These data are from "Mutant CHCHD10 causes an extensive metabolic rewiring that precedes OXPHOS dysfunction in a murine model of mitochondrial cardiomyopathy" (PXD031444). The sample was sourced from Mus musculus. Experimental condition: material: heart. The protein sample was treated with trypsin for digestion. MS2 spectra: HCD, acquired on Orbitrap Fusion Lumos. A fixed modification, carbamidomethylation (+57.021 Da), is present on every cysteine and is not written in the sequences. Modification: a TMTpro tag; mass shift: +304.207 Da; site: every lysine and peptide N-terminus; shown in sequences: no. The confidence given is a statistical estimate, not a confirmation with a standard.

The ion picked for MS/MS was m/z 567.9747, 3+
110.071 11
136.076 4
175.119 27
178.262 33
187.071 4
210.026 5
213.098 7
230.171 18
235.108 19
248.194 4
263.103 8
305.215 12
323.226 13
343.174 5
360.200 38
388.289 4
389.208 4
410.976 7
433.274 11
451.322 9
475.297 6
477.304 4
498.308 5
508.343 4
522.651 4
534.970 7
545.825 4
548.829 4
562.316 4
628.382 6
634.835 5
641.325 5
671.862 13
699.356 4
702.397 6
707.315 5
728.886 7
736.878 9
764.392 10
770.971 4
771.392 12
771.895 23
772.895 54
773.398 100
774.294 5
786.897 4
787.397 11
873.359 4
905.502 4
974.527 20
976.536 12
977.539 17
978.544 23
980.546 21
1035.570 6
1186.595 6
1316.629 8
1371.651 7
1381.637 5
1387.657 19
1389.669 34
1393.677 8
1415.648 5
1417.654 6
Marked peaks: 175.119: y1, 360.200: y3, 707.315: y6, 634.835: y8++, 498.308: b3++, 548.829: b4++, 671.862: b6++, 728.886: b7++, 343.174: y3-NH3, 305.215: intact tag
ID: EKETMDNAR
Assignment confidence: 0.98
Mods: only the fixed ones | Chemical formula: C58[13C]14H122N16[15N]4O24S | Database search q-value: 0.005 | Organism: Mus musculus | Measured neutral mass: 1700.902 Da